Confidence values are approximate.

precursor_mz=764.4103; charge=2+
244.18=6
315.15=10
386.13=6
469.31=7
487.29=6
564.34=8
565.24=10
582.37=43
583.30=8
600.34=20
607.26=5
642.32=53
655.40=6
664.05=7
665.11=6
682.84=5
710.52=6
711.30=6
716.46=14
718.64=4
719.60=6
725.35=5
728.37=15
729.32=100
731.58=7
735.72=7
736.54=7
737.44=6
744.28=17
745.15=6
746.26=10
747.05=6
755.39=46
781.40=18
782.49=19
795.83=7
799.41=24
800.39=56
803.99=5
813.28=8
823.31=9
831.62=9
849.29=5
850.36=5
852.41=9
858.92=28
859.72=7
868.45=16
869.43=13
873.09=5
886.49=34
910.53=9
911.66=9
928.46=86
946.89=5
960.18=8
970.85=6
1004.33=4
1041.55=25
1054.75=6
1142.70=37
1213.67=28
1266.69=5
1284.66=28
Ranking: {"TNVATIQASPETAPK": "80%", "SNIATIQASPETAPK": "10%"}
Peak identities, assuming the first: y2 (244.18); y6 (642.32); y7 (729.32); y8 (800.39); y9 (928.46); y10 (1041.55); y11 (1142.70); y12 (1213.67); y12^2+ (607.26); b4 (386.13); b5 (487.29); b6 (600.34); b7 (728.37); b8 (799.41); b9 (886.49); b13 (1284.66); y9-H2O (910.53); b5-H2O (469.31); b6-H2O (582.37); b8-H2O (781.40); b9-H2O (868.45); b13-H2O (1266.69); y3 or b3 (315.15); b8-NH3 or y8-H2O (782.49); parent-H2O^2+ (755.39)

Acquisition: The study's record names Mesomycoplasma hyopneumoniae J and Mesomycoplasma hyopneumoniae 7448. The sample: strain: 7448; treatment: control (no stress). Peptides were produced with trypsin as the protease. Peptides were fragmented with CID and the spectra were recorded on LTQ Orbitrap Elite. The fragment scans are low resolution (about ±0.5 m/z).